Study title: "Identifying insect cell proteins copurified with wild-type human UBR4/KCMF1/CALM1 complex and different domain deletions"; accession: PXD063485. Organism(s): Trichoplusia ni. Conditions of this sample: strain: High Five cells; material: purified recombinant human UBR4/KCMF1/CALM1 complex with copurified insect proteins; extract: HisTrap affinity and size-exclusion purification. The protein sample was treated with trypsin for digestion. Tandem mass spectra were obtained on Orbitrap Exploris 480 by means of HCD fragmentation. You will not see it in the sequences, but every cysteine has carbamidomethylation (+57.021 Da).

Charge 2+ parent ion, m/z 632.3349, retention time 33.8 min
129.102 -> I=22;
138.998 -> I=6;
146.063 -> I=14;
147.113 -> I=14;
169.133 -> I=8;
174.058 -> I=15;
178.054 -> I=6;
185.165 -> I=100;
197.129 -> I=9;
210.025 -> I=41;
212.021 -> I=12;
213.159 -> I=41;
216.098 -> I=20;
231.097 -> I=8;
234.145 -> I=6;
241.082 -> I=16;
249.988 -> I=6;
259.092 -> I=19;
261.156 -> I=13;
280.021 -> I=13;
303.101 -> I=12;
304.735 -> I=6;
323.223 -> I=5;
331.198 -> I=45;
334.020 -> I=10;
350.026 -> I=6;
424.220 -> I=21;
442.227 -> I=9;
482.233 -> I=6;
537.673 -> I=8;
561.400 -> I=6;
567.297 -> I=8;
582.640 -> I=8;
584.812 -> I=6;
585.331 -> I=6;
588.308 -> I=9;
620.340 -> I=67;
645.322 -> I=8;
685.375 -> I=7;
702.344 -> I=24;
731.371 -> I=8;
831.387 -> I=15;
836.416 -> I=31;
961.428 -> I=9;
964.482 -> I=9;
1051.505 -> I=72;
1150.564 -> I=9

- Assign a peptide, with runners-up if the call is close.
  IVSQSEPVYNK, confident, 99%

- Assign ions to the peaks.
  m/z 129.102: y1-H2O
m/z 147.113: y1
m/z 169.133: int. PV-CO
m/z 185.165: a2
m/z 197.129: int. PV
m/z 213.159: b2
m/z 216.098: int. SQ
m/z 261.156: y2
m/z 424.220: y3
m/z 620.340: y5
m/z 731.371: y6-H2O
m/z 836.416: y7
m/z 964.482: y8
m/z 1051.505: y9
m/z 1150.564: y10

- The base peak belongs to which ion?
  The peak at m/z 185.165 is assigned to a2, which represents the first 2 residues (IV), charge 1+, minus CO.